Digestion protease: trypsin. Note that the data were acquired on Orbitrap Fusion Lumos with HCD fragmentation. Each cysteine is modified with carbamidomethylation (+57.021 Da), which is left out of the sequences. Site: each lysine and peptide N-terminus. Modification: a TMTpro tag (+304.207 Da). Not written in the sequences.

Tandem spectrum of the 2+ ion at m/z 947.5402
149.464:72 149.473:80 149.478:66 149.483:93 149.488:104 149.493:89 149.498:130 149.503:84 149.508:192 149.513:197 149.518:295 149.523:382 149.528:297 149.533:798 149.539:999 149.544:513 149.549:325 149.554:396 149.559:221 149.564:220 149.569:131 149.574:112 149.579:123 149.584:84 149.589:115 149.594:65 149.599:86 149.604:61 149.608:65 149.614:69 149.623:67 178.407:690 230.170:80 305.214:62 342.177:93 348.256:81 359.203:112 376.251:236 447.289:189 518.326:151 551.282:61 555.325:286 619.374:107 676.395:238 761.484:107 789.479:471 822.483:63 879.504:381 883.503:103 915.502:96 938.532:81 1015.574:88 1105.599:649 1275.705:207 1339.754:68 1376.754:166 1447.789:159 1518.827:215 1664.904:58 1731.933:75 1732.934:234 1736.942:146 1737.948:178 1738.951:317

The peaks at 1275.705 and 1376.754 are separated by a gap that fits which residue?
Spacing 101.049 -> threonine (T), residue mass 101.048.

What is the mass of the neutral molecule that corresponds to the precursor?
Multiplying (m/z − 1.00728) by 2 gives a neutral mass of 1893.066 Da.

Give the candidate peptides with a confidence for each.
AAATGLPEGPAVPVPSR (0.99)

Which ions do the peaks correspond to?
cleaved tag 305.214, y3-NH3 342.177, a1 348.256, y3 359.203, b1 376.251, b2 447.289, b3 518.326, PEGPAV internal 551.282, y5 555.325, b4 619.374, b5 676.395, a6 761.484, b6 789.479, y8 822.483, y9 879.504, precursor-H2O++ 938.532, b8 1015.574, y11 1105.599, y13 1275.705, b12 1339.754, y14 1376.754, y15 1447.789, y16 1518.827

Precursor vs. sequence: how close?
The error is +0.7 ppm relative to the theoretical m/z of 947.5395.

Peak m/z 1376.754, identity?
m/z 1376.754 corresponds to y14, i.e. the last 14 residues (TGLPEGPAVPVPSR), charge 1+.

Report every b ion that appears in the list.
b1, b2, b3, b4, b5, b6, b8 and b12.